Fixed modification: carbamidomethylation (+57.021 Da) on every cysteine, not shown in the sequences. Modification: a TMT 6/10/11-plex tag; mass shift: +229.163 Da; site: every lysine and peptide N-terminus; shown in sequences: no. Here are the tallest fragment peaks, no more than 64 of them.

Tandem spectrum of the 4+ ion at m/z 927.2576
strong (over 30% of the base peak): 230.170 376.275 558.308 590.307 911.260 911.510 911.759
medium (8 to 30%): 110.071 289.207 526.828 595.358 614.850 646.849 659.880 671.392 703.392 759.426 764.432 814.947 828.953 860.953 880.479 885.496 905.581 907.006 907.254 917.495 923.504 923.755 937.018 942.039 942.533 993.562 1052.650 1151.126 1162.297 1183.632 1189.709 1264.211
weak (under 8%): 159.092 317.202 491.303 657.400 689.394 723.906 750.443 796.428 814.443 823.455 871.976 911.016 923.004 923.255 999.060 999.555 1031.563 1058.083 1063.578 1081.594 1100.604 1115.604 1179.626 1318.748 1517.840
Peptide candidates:
* SM[Oxidation]GGKEDLIWELLNQAQEHFGKDK | 99%
Modified residues: oxidation on M2
Chemical formula: C154[13C]16H269N37[15N]4O48S
Theoretical neutral mass: 3705.0008 Da
Bonds covered: 18 of 23
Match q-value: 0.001
From protein: Serotransferrin (TF, P02787)
Position in protein: 274-297
Organism: Homo sapiens
Observed mass: 3705.001 Da
Order not fixed by the main ion series: G3-D7, G21-K22
Peak labels: 110.071 = H immonium | 159.092 = W immonium | 230.170 = cleaved tag | 289.207 = a1 | 317.202 = b1 | 376.275 = y1 | 491.303 = y2 | 526.828 = y5(2+) | 590.307 = b7(2+) | 595.358 = y6(2+) | 646.849 = b8(2+) | 659.880 = y7(2+) | 703.392 = b9(2+) | 723.906 = y8(2+) | 759.426 = y9(2+) | 796.428 = b10(2+) | 814.443 = y10-H2O(2+) | 814.947 = y10-NH3(2+) | 823.455 = y10(2+) | 860.953 = b11(2+) | 880.479 = y11(2+) | 905.581 = y4 | 911.260 = p-CH4SO(4+) | 911.510 = p-CH4SO(4+) M+1 | 911.759 = p-CH4SO(4+) M+2 | 917.495 = b12(2+) | 923.004 = p-NH3(4+) | 923.255 = p-NH3(4+) M+1 | 923.504 = p-NH3(4+) M+2 | 923.755 = p-NH3(4+) M+3 | 937.018 = y12(2+) | 993.562 = y13(2+) | 1052.650 = y5 | 1058.083 = y14(2+) | 1081.594 = y22(3+) | 1115.604 = b7-CH4SO | 1151.126 = y15(2+) | 1189.709 = y6 | 1264.211 = y17(2+) | 1318.748 = y7 | 1517.840 = y9

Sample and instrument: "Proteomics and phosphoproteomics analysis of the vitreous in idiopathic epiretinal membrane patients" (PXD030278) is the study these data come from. The sample was sourced from Homo sapiens. Vitreous lysed with protease and phosphatase inhibitors, acetone-precipitated, trypsin-digested, TMT-labelled, high-pH RP fractionated into 9 fractions, IMAC phosphopeptide enrichment; nanoLC-MS/MS on Orbitrap Exploris 480 with FAIMS, DDA HCD. The sample: material: vitreous humor. Digest: trypsin. Setup: Orbitrap Exploris 480, HCD.